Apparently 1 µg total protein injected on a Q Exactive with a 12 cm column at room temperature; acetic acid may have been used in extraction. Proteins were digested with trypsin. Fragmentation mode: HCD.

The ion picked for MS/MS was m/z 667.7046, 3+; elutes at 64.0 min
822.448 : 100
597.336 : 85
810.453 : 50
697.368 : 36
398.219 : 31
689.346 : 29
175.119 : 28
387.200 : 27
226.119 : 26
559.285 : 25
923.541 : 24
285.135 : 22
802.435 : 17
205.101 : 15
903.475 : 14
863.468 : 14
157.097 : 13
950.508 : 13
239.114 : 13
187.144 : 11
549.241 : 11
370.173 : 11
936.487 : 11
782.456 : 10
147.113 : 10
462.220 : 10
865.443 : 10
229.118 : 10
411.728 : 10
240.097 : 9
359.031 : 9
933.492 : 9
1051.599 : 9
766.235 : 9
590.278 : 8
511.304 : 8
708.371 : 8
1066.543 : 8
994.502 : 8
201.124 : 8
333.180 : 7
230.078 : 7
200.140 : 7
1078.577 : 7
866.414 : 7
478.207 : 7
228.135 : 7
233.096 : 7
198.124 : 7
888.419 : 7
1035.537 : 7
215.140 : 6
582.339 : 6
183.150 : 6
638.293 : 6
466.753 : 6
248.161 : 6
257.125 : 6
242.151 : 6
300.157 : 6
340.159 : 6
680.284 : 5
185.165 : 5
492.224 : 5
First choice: FHLIADLLQQPQPLPDR (confidence 99%)
Chemical formula: C92H145N25O25
Precursor mass error: +3.8 ppm
Share of listed intensity explained: 59%
Cleavages seen: 12 of 16
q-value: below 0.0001
Annotated peaks: y7+ (822.448); y5+ (597.336); b7+ (810.453); b6+ (697.368); b3+ (398.219); y1+ (175.119); y3+ (387.200); int QP (226.119); b8+ (923.541); b2+ (285.135); y8+ (950.508); y3-NH3+ (370.173); a7+ (782.456); int DL (229.118); y7++ (411.728); b9+ (1051.599); b4+ (511.304); y6-NH3+ (708.371); int DL-CO (201.124); int QP-CO (198.124); b5+ (582.339); y8-H2O++ (466.753); int QQ (257.125); int LQ (242.151); int IAD (300.157)